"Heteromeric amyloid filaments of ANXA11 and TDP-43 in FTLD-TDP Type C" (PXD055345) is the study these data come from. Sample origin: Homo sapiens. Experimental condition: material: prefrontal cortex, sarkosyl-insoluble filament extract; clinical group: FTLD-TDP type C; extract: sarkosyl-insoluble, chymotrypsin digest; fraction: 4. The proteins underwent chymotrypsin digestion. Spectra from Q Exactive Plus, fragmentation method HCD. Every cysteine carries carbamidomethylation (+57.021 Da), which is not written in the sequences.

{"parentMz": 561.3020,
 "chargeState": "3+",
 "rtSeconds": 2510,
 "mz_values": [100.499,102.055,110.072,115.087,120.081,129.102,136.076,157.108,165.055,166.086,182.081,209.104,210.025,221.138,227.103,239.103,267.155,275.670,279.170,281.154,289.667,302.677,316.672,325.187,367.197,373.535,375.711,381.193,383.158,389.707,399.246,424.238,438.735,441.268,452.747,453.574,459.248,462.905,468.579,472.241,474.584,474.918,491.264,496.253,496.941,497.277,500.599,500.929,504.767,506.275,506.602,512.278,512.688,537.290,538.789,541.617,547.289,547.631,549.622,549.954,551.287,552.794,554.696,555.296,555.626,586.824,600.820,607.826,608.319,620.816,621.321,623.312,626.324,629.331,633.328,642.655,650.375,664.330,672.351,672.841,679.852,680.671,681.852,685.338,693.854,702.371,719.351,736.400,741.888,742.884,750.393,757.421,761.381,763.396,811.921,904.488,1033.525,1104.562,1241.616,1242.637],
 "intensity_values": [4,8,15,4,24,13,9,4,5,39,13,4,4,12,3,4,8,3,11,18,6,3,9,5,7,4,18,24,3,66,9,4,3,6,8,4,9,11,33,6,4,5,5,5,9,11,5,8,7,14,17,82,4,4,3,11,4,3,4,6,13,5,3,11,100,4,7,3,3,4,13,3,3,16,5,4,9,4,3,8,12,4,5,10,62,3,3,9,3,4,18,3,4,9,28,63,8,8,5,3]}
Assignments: 166.086 = y1 +F, 279.170 = y2 +L, 904.488 = y8, 452.747 = y8^2, 1033.525 = y9 +E, 1104.562 = y10 +A, 1241.616 = y11 +H, 621.321 = y11^2, 763.396 = y13^2 +QR, 441.268 = b3 +RQR, 221.138 = b3^2, 289.667 = b4^2 +H, 325.187 = b5^2 +A, 389.707 = b6^2 +E, 702.371 = b12^2, 267.155 = b2-H2O, 424.238 = b3-NH3, 281.154 = b4-NH3^2, 316.672 = b5-NH3^2, 761.381 = b6-NH3, 381.193 = b6-NH3^2, 551.287 = b9-NH3^2, 600.820 = b10-NH3^2, 629.331 = b11-NH3^2, 693.854 = b12-NH3^2, 750.393 = b13-NH3^2, 555.296 = precursor-H2O^3, 555.626 = precursor-NH3^3, 209.104 = int(HA), 227.103 = int(EP), 626.324 = int(PSRVGE), 102.055 = immonium E, 110.072 = immonium H, 120.081 = immonium F
Assignment: RQRHAEPSRVGELF
Confidence: very high, 99%
Modifications: none
Calculated mass: 1680.8808 Da
Bonds covered: 7 of 13
Measured neutral mass: 1680.884 Da
Residues the ladder does not order: Q2-R3, P7-E12